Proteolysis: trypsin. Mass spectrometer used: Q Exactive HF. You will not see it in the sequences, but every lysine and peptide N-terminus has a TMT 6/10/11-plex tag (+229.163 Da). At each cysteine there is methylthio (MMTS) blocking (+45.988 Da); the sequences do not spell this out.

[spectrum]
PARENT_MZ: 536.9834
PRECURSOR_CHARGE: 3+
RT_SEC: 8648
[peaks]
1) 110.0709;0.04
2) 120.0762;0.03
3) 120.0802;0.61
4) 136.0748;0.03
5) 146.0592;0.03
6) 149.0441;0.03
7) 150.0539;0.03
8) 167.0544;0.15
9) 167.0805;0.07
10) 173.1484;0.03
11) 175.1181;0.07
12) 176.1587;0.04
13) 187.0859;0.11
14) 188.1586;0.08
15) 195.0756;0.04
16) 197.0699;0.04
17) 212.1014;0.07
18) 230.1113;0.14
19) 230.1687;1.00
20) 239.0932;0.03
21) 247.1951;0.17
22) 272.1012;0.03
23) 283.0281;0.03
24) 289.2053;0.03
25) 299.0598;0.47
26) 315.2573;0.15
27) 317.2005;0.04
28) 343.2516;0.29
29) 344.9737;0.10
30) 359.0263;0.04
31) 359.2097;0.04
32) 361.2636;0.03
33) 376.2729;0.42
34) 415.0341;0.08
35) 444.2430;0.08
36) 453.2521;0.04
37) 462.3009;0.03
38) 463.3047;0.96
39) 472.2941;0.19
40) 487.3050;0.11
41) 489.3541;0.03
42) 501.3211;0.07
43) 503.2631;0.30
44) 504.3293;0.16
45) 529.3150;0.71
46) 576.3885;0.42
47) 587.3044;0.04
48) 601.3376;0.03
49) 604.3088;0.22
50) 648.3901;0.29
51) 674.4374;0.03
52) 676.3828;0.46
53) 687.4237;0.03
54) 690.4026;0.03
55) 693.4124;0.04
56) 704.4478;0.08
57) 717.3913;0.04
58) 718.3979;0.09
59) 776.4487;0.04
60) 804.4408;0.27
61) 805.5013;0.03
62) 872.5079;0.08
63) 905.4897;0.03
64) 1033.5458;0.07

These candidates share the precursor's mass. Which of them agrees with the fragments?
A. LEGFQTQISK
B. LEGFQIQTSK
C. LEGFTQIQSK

LEGFQTQISK, option A.

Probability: 0.99
Interpreted peaks: immonium F = 120.08, internal QT-H2O = 212.10, internal QT = 230.11, intact tag = 230.17, a1 = 315.26, b1 = 343.25, y1 = 376.27, y2 = 463.30, b2 = 472.29, a3 = 501.32, b3 = 529.32, y3 = 576.39, a4 = 648.39, b4 = 676.38, y4-NH3 = 687.42, y4 = 704.45, a5 = 776.45, b5 = 804.44, y5 = 805.50, b6 = 905.49, b7 = 1033.55